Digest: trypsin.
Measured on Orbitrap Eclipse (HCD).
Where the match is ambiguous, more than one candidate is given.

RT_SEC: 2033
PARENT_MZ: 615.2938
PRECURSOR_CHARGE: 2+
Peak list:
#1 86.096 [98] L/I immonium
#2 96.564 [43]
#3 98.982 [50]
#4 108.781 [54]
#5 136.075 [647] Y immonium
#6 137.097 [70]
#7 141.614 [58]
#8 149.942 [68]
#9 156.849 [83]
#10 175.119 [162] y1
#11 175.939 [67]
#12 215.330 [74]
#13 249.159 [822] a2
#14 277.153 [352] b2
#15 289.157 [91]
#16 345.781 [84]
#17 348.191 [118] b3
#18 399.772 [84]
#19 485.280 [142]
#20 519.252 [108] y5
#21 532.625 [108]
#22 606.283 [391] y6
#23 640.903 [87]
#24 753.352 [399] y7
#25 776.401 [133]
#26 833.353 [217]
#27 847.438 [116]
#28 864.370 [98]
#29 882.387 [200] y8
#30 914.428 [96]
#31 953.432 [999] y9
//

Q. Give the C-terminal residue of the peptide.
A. Residue: arginine (R).

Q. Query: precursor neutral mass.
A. It is 1228.573 Da, since (m/z − 1.00728) × 2 gives that value.

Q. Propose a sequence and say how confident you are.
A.
- YLAEFSSGAER (0.99)

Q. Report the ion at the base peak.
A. You are looking at y9 at m/z 953.432, which corresponds to the last 9 residues (AEFSSGAER), charge 1+.

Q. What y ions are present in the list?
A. y1, y5, y6, y7, y8 and y9.